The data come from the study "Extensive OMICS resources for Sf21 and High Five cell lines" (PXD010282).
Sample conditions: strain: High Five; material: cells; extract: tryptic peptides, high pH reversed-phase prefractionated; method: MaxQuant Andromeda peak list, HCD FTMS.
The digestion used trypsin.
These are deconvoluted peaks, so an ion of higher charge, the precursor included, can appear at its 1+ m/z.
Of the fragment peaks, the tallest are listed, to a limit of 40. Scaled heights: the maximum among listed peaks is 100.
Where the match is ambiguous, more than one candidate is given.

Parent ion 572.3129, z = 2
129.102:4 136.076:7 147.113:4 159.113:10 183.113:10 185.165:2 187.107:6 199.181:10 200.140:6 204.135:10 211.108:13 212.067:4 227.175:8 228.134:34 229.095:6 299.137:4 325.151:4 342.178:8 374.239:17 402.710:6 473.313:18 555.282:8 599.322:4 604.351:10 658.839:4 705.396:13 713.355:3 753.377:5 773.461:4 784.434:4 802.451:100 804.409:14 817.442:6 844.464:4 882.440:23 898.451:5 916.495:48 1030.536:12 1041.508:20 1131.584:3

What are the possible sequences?
LNNPTMVGLGK
Probability correct: 99%
Alternatives: none

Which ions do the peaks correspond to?
129.10 (y1-H2O) | 147.11 (y1) | 187.11 (y2-NH3) | 200.14 (a2) | 204.14 (y2) | 211.11 (b2-NH3) | 228.13 (b2) | 229.10 (int. NN) | 325.15 (b3-NH3) | 342.18 (b3) | 374.24 (y4) | 473.31 (y5) | 599.32 (int. PTMVGL) | 604.35 (y6) | 705.40 (y7) | 784.43 (y8-H2O) | 802.45 (y8) | 916.50 (y9) | 1030.54 (y10)

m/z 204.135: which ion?
What appears at m/z 204.135 is y2, namely the last 2 residues (GK), charge 1+.

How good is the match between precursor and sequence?
Compared with the calculated m/z (572.3132), the error amounts to -0.5 ppm.

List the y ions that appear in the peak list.
y1, y2, y4, y5, y6, y7, y8, y9 and y10.